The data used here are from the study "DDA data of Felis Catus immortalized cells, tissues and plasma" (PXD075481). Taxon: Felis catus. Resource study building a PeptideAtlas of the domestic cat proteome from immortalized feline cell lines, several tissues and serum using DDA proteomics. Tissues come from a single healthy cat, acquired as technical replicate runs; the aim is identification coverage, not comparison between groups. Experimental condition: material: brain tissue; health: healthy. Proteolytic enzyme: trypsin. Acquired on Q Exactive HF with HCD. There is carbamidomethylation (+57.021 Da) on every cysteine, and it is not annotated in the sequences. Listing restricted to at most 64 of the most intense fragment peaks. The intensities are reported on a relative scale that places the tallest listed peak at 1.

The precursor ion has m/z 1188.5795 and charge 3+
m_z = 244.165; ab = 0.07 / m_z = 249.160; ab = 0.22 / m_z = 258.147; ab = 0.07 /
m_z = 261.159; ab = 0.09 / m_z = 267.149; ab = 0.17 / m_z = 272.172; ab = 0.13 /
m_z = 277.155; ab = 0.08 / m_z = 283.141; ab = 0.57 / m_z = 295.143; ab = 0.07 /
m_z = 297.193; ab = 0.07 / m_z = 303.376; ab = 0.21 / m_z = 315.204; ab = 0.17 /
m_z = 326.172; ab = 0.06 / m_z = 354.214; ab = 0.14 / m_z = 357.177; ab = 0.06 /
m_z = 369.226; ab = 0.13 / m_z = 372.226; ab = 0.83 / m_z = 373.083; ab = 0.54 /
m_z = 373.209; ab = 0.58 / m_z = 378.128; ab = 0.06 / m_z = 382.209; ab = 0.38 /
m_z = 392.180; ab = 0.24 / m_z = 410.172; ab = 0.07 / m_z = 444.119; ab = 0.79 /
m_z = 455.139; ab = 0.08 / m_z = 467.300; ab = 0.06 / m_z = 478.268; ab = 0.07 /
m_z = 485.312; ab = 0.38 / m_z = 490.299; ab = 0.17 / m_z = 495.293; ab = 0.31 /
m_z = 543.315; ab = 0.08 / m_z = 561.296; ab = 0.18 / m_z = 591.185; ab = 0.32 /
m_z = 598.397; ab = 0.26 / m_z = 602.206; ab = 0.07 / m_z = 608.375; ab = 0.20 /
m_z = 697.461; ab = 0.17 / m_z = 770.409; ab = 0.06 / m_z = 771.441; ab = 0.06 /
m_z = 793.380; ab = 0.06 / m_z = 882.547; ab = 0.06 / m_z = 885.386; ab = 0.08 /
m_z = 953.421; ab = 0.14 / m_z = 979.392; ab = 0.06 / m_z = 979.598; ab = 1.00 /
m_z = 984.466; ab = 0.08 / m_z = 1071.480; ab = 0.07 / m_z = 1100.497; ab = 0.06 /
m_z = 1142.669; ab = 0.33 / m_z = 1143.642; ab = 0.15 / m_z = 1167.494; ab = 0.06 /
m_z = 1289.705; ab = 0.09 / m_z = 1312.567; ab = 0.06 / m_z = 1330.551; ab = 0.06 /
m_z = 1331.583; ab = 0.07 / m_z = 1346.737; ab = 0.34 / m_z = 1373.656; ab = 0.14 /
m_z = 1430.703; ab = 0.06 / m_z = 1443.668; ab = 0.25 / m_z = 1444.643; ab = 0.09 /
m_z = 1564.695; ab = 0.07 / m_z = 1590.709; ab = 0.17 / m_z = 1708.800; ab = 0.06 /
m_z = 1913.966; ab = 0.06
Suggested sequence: LYDVCPHVSDSGLFFDDSYGFYPGQVLIGPAK, 99%
Chemical formula: C166H235N37O49S; Mass error: +11.5 ppm; Backbone bonds with an ion: 18 of 31; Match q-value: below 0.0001; Organism: Felis catus; Measured neutral mass: 3562.717 Da; Residues whose order the peaks leave open: L1-Y2, V4-H7, D10-G12, F15-Y19, G24-Q25, P30-K32
Ions assigned: 315.20 y3; 372.23 y4; 485.31 y5; 598.40 y6; 697.46 y7; 882.55 y9; 979.60 y10; 490.30 y10^2+; 1142.67 y11; 1289.71 y12; 1346.74 y13; 277.16 b2; 392.18 b3; 885.39 b7; 984.47 b8; 1071.48 b9; 1330.55 b12; 1443.67 b13; 1590.71 b14; 297.19 y3-H2O; 354.21 y4-H2O; 1312.57 b12-H2O; 249.16 a2; 258.15 internal-SGL; 261.16 internal-LF; 267.15 internal-FF-CO; 283.14 internal-PGQ; 295.14 internal-FF; 378.13 internal-FDD; 382.21 internal-PGQV; 410.17 internal-FFD; 495.29 internal-PGQVL; 608.38 internal-PGQVLI